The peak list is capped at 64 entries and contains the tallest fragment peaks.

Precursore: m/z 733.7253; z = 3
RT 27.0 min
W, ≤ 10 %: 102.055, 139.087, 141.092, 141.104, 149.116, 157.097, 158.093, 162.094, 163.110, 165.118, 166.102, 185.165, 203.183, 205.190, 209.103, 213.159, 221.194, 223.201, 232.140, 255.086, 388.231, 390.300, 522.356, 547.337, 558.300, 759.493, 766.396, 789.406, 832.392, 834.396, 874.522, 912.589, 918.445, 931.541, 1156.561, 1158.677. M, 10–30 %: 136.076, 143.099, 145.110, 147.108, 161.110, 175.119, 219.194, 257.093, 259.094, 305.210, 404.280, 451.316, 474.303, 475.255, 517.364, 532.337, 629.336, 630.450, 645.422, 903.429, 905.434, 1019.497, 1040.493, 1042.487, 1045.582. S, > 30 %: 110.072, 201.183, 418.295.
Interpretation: [iTRAQ8plex]-VQLPVAMHTEAEDVSLR (prob. 0.99)
Monoisotopic mass: 2198.1672 Da | Error: -6.0 ppm | Share of listed intensity explained: 31% | Order taken from the database: P4-A6, A11-D13, V14-L16
Explained peaks: 175.119: y1 | 474.303: y4 | 789.406: y7 | 918.445: y8 | 1019.497: y9 | 1156.561: y10 | 404.280: b1 | 532.337: b2 | 645.422: b3 | 912.589: b6 | 158.093: y1-NH3 | 102.055: imm. E | 110.072: imm. H | 305.210: cleaved tag

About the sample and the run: Sample from Acanthochromis polyacanthus. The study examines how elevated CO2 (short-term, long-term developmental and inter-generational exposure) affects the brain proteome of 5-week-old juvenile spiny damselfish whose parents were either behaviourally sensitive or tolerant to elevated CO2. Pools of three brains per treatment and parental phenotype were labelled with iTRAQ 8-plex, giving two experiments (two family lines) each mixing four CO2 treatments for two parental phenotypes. The sample: material: whole brain; time: juvenile, 5 weeks old; extract: protein, tryptic peptides, SCX fractionated; mixed channels: control and elevated CO2 (short-term, long-term, inter-generational) for sensitive and tolerant parental phenotypes. The protease used was trypsin. Measured on Q Exactive HF.